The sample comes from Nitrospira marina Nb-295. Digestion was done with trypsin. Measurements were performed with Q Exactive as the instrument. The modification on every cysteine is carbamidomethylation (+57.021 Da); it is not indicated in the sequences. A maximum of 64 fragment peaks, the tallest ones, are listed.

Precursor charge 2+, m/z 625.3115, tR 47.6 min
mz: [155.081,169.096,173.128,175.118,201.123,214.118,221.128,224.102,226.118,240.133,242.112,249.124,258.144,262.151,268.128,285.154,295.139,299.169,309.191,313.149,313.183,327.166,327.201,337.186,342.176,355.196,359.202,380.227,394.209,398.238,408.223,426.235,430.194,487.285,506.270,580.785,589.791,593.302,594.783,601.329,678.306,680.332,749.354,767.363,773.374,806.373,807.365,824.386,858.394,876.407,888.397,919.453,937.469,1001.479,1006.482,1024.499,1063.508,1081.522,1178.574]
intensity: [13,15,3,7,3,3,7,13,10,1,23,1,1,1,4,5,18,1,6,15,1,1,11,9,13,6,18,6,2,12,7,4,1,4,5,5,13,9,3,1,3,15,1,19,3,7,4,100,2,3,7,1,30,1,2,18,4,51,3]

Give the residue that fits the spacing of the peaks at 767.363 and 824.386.
A gap of 57.023 fits glycine (G), residue mass 57.021.

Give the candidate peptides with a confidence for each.
APGSIGSSSFPSR, confident

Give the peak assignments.
824.386 -> y8, 1081.522 -> y11, 937.469 -> y9, 242.112 -> int PGS, 767.363 -> y7, 359.202 -> y3, 295.139 -> b4-H2O, 1024.499 -> y10, 313.149 -> b4, 169.096 -> b2, 680.332 -> y6, 155.081 -> int PG, 342.176 -> y3-NH3, 224.102 -> int PGS-H2O, 589.791 -> y12^2, 398.238 -> a5, 226.118 -> b3, 593.302 -> y5, 806.373 -> y8-H2O, 175.118 -> y1, 408.223 -> b5-H2O, 355.196 -> int PGSI, 285.154 -> a4, 580.785 -> y12-H2O^2, 506.270 -> y4, 426.235 -> b5, 1063.508 -> y11-H2O, 807.365 -> y8-NH3, 173.128 -> int SI-CO, 201.123 -> int SI, 1178.574 -> y12, 1006.482 -> y10-H2O, 240.133 -> int GSI-H2O, 749.354 -> y7-H2O, 258.144 -> int GSI, 919.453 -> y9-H2O, 262.151 -> y2

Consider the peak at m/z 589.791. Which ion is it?
For m/z 589.791, the assignment is y12^2: the last 12 residues (PGSIGSSSFPSR), charge 2+.